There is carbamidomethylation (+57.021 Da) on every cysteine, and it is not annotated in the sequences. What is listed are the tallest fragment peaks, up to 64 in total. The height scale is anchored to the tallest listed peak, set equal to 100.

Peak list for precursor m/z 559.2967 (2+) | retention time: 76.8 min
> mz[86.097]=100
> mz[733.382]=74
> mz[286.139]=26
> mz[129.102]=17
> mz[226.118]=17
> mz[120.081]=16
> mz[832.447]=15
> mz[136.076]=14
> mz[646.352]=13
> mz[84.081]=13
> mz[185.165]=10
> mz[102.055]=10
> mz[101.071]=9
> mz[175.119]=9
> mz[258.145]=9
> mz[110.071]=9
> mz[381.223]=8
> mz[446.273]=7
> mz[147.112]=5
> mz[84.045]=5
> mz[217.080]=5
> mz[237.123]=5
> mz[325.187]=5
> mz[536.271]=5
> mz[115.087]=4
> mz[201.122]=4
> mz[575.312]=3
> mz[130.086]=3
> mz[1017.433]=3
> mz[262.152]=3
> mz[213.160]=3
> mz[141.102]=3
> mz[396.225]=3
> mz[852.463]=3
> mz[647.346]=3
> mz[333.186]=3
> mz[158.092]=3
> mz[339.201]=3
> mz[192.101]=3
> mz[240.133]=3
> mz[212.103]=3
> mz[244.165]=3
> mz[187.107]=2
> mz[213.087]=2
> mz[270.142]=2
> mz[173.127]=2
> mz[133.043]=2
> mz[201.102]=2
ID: GDLVSAEIASR
Posterior probability: 99%
Mods: none | Elemental formula: C46H80N14O18 | Share of listed intensity explained: 62% | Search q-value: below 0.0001 | Species: Mus musculus
Interpreted peaks:
| m/z | ion |
|---|---|
| 84.045 | E-H2O immonium |
| 86.097 | L/I immonium |
| 102.055 | E immonium |
| 158.092 | y1-NH3+ |
| 175.119 | y1+ |
| 185.165 | int LV-CO |
| 187.107 | int VS |
| 213.160 | int LV |
| 258.145 | a3+ |
| 262.152 | y2+ |
| 286.139 | b3+ |
| 333.186 | y3+ |
| 446.273 | y4+ |
| 575.312 | y5+ |
| 646.352 | y6+ |
| 733.382 | y7+ |
| 832.447 | y8+ |

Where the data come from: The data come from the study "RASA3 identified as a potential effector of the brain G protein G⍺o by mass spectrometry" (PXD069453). Sample organism: Mus musculus. The sample: material: whole brain lysate immunoprecipitate; treatment: control IgG IP; extract: gel plug in-gel tryptic digest. Proteins were cut into peptides with trypsin. The instrument was Q Exactive Plus.